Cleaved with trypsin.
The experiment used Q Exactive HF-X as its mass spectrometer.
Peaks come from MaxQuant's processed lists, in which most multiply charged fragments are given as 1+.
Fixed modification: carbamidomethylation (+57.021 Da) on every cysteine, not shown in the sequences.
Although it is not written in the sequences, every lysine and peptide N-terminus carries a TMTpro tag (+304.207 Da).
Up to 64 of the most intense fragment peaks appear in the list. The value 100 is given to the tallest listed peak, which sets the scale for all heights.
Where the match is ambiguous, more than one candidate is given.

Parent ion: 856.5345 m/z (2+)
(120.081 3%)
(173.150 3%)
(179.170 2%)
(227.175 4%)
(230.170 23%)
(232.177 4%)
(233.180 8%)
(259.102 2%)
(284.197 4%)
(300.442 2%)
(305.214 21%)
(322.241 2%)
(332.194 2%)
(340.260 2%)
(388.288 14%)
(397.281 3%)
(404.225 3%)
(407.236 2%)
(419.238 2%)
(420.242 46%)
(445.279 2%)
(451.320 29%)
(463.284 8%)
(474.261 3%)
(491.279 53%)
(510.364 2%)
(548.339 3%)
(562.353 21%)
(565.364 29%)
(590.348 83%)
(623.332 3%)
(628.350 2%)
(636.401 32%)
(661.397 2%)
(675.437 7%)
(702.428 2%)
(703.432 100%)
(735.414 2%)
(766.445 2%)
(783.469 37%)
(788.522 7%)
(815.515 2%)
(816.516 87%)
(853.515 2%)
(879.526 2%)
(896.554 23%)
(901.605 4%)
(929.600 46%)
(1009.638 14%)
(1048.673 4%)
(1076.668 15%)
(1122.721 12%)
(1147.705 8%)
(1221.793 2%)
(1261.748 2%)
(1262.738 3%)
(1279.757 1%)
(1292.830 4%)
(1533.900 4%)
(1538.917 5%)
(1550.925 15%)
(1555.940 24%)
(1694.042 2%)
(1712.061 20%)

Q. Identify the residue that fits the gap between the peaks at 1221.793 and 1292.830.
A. The two peaks differ by 71.037; this matches alanine (A), residue mass 71.037.

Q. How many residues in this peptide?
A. Residues: 10.

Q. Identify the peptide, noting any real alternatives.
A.
1. DAVLLLFANK: 0.99

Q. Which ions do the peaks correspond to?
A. immonium F at 120.081, internal-LL at 227.175, internal-AVL at 284.197, tag ion at 305.214, internal-LLL at 340.260, internal-AVLL at 397.281, b1 at 420.242, internal-LLFA at 445.279, y1 at 451.320, a2 at 463.284, b2 at 491.279, y2-NH3 at 548.339, a3 at 562.353, y2 at 565.364, b3 at 590.348, y3 at 636.401, a4 at 675.437, b4 at 703.432, y4-NH3 at 766.445, y4 at 783.469, a5 at 788.522, b5 at 816.516, y5-NH3 at 879.526, y5 at 896.554, a6 at 901.605, b6 at 929.600, y6 at 1009.638, a7 at 1048.673, b7 at 1076.668, y7 at 1122.721, b8 at 1147.705, y8 at 1221.793, b9 at 1261.748, y9 at 1292.830, precursor at 1712.061

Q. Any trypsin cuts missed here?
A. No missed sites.

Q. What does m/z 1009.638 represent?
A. Assignment for m/z 1009.638: y6, i.e. the last 6 residues (LLFANK), charge 1+.

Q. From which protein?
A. ADP-ribosylation factor 4 (ARF4, P18085), residues 118 to 127.